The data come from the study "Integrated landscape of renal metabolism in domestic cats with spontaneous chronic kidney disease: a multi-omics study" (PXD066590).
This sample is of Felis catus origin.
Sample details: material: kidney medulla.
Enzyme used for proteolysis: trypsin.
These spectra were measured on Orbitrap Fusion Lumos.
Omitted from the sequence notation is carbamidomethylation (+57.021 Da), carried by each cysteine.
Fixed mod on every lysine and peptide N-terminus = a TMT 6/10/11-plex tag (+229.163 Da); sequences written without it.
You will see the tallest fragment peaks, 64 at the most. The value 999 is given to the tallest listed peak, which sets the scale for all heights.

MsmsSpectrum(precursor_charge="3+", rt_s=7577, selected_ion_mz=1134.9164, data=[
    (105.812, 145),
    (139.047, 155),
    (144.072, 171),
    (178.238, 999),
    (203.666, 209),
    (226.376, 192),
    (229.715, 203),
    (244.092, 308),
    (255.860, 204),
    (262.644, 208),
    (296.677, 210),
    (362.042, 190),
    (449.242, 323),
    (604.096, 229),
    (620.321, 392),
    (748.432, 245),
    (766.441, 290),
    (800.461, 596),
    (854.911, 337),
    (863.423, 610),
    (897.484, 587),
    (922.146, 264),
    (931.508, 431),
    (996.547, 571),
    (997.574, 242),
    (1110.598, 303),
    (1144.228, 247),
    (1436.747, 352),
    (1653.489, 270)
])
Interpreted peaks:
y7: 800.461
y8 +M: 931.508
y13: 1436.747
b5: 766.441
b6 +M: 897.484
b6^2: 449.242
b7 +V: 996.547
b8 +N: 1110.598
b9^2 +E: 620.321
b14^2: 863.423
b5-H2O: 748.432
b14-NH3^2: 854.911
int NE: 244.092
Putative peptide: HQGTIMVNEEGTQAAAVTTVGFMPLSTQVR
Chance of being right: 90%
Calculated monoisotopic mass: 3401.7275 Da
Mass error: -0.0 ppm
Organism: Felis catus
Order not shown by the fragments: H1-I5, E10-A14, A15-V17, T18-F22, P24-R30